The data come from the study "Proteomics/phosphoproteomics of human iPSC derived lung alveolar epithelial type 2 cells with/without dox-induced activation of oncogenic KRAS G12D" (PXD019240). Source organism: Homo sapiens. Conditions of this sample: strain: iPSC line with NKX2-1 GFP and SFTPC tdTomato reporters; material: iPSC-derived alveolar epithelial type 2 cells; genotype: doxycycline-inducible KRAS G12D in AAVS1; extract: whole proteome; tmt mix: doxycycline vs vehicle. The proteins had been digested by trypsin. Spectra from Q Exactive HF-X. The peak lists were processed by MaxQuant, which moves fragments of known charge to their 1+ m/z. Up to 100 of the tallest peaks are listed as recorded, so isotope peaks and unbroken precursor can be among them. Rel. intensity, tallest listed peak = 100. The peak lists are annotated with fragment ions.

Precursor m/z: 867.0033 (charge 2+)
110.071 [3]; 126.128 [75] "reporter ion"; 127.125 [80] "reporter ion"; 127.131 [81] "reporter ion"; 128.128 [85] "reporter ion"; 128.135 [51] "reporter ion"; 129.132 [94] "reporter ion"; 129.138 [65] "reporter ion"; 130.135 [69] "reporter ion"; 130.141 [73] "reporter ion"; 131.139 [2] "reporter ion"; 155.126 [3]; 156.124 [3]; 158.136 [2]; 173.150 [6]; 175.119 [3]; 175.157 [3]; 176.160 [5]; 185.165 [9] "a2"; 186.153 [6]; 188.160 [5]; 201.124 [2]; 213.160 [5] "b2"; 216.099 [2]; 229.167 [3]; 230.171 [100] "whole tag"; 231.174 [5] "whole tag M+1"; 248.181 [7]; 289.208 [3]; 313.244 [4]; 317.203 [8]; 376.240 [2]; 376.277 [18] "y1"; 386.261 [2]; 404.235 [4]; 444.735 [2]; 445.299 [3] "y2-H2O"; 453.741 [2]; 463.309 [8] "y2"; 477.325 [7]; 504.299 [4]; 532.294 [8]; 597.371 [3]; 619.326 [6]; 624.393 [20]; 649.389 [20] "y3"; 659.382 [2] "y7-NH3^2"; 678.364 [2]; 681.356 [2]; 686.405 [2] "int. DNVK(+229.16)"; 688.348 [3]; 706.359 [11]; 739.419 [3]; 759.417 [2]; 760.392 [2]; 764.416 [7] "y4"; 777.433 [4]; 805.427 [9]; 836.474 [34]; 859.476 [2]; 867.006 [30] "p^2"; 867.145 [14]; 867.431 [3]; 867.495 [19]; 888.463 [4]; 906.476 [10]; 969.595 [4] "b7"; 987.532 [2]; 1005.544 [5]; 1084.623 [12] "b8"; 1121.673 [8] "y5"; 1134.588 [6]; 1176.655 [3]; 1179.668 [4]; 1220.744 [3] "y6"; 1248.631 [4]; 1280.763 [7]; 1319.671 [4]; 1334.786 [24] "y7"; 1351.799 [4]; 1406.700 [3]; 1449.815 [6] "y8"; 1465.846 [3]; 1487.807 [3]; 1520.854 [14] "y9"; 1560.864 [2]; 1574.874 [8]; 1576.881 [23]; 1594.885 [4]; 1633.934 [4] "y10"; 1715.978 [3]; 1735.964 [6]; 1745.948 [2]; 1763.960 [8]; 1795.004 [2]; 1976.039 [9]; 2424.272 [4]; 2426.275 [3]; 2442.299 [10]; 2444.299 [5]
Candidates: {"VIADNVK(+229.16)DWSK(+229.16)": "near certain, 99%"}
Molecular formula: C73[13C]8H131N17[15N]2O22
Mass error: -0.3 ppm
Share of listed intensity explained: 71%
Backbone bonds with an ion: 10 of 10
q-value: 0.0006
Species: Homo sapiens
Precursor neutral mass: 1731.992 Da
Residues whose order the peaks leave open: none